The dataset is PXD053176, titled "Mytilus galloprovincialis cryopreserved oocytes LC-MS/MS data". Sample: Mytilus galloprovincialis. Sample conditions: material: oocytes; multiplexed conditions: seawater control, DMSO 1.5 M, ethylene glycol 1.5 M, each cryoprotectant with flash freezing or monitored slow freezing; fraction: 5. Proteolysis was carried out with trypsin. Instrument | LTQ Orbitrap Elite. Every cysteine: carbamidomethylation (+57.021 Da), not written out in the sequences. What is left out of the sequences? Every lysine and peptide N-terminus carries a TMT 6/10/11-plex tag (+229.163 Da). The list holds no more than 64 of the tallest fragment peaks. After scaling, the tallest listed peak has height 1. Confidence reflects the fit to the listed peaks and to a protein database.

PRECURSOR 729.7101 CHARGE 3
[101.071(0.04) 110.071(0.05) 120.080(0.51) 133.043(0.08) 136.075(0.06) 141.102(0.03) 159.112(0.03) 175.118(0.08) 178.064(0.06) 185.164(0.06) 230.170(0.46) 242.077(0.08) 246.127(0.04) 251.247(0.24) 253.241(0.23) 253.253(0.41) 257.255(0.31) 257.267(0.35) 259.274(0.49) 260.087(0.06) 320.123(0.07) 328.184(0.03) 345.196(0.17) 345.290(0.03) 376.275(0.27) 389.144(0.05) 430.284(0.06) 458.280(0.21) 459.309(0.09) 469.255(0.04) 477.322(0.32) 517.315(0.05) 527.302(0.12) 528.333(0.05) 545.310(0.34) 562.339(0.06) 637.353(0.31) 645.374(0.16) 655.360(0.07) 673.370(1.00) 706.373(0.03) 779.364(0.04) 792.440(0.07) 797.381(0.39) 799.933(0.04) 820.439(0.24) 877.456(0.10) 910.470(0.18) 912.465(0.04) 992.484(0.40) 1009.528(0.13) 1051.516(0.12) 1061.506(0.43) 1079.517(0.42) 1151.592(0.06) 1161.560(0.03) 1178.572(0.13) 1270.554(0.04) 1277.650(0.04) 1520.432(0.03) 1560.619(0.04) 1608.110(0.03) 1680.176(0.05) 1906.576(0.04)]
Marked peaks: 376.275 (y1 +K), 477.322 (y2 +T), 637.353 (y3 +C), 797.381 (y4 +C), 910.470 (y5 +I), 1009.528 (y6 +V), 345.196 (b1 +D), 458.280 (b2 +L), 545.310 (b3 +S), 673.370 (b4 +Q), 820.439 (b5 +F), 877.456 (b6 +G), 992.484 (b7 +D), 1079.517 (b8 +S), 1277.650 (b10 +VV), 459.309 (y2-H2O), 527.302 (b3-H2O), 655.360 (b4-H2O), 1061.506 (b8-H2O), 1161.560 (b9-NH3), 430.284 (a2), 517.315 (a3), 645.374 (a4), 792.440 (a5), 1051.516 (a8), 242.077 (int(GDS-H2O)), 260.087 (int(GDS)), 320.123 (int(FGD)), 101.071 (immonium Q), 120.080 (immonium F), 133.043 (immonium C(cam)), 230.170 (whole tag)
Top candidate: DLSQFGDSVVICCTK
Est. probability: 0.99
Modifications: only the fixed ones
Chemical formula: C88[13C]8H157N21[15N]2O30S2
Theoretical neutral mass: 2186.1117 Da
Error: -1.5 ppm
Share of listed intensity explained: 68%
Bonds covered: 14 of 14
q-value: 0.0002
Source protein: DNA sliding clamp PCNA (MGAL_10B035021, A0A8B6DWP9)
Residues: 150-164
Protein's organism: Mytilus galloprovincialis
Precursor neutral mass: 2186.108 Da
Stretches of unproven order: none